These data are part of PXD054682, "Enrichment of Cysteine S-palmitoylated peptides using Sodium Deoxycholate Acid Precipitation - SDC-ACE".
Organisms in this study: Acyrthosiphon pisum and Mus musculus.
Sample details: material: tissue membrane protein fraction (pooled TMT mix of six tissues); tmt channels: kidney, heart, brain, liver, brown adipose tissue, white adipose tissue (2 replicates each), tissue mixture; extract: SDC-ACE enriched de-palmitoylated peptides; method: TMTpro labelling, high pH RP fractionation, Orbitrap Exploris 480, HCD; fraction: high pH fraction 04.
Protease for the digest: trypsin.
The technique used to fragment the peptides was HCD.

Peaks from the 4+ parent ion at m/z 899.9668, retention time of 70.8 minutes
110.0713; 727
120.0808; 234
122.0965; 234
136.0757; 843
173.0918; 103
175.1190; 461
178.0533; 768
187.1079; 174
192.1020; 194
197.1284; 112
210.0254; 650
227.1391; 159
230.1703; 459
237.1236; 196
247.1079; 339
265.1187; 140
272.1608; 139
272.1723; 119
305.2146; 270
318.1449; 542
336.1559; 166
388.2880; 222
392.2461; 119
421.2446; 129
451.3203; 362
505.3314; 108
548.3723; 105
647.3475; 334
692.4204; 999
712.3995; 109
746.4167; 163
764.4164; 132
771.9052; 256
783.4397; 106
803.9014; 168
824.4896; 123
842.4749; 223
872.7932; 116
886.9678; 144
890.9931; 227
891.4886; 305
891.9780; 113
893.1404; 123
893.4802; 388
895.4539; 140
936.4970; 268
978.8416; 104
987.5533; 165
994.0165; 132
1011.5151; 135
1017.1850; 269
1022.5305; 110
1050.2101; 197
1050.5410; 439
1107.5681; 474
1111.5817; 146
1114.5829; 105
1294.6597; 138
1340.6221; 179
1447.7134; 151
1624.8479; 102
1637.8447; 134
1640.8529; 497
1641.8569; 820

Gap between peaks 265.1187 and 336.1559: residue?
The residue matching the gap of 71.0372 is alanine (A), residue mass 71.0371.

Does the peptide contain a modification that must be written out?
Yes, a TMTpro tag on K10, a TMTpro tag on K14 and carbamidomethylation on C16.

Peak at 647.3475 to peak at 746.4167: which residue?
The difference is 99.0692, which corresponds to valine (V), residue mass 99.0684.

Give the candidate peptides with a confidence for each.
YTALVDQEEK[TMTpro]EDVK[TMTpro]SC[Carbamidomethyl]AEFVSGSQLR (99%)

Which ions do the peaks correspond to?
175.1190 y1 +R, 647.3475 y6, 746.4167 y7 +V, 893.4802 y8 +F, 1022.5305 y9 +E, 1340.6221 y12 +SC[Carbamidomethyl]A, 886.9678 y13²⁺ +K[TMTpro], 936.4970 y14²⁺ +V, 994.0165 y15²⁺ +D, 893.1404 y18³⁺ +EK[TMTpro]E, 978.8416 y20³⁺ +QE, 1017.1850 y21³⁺ +D, 1050.2101 y22³⁺ +V, 1111.5817 y24³⁺ +AL, 265.1187 b2 +YT, 336.1559 b3 +A, 247.1079 b2-H2O, 318.1449 b3-H2O, 237.1236 a2, 120.0808 immonium F, 136.0757 immonium Y, 305.2146 intact tag, 1050.5410 y22³⁺ 13C